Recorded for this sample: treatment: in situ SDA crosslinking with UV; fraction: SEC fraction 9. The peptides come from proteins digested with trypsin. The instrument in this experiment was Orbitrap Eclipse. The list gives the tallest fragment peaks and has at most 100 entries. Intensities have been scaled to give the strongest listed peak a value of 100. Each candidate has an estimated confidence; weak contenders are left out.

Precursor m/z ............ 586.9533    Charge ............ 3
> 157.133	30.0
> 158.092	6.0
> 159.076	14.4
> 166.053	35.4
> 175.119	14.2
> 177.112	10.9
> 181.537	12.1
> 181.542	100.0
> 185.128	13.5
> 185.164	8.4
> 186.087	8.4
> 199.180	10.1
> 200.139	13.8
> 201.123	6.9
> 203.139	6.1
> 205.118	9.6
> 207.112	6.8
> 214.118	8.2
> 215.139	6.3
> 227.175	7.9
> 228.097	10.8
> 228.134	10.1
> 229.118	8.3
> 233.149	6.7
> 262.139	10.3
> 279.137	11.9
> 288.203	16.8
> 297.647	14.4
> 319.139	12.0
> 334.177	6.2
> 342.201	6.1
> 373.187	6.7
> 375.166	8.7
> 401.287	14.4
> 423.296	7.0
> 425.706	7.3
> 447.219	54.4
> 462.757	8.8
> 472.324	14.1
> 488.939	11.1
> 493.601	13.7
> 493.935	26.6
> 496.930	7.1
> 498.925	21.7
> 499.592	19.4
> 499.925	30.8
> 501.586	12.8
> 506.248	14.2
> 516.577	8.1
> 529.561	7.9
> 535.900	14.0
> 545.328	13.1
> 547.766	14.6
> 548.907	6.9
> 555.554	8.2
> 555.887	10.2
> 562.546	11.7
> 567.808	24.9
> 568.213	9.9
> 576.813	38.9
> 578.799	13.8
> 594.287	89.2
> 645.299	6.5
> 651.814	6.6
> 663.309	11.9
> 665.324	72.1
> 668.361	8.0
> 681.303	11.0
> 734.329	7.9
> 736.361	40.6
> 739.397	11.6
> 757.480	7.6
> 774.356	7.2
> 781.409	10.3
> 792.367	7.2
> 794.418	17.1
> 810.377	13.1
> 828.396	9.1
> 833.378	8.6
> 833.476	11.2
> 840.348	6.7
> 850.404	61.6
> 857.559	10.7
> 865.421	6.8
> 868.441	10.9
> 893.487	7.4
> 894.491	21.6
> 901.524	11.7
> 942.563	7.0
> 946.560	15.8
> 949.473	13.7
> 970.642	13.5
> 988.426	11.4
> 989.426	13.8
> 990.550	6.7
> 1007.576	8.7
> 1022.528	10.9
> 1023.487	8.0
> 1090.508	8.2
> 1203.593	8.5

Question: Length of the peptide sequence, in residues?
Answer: Number of residues: 17.

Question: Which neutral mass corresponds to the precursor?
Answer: The calculation (m/z − 1.00728) × 3 returns 1757.838 Da.

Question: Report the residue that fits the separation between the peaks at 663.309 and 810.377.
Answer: It works out to 147.068, which fits phenylalanine (F) (residue mass 147.068).

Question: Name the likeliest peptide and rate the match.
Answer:
1. ASSFVNGFVNAAFGQDK: 99%

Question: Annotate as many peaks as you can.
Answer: b2 (159.076); b3-H2O (228.097); y2 (262.139); y5++ (297.647); internal-NGF (319.139); internal-SFV (334.177); b4-H2O (375.166); y8++ (425.706); y4 (447.219); y5 (594.287); b7-H2O (645.299); b7 (663.309); y6 (665.324); y7 (736.361); b8-H2O (792.367); b8 (810.377); y8-NH3 (833.378); y8 (850.404); y9 (949.473); b10 (1023.487)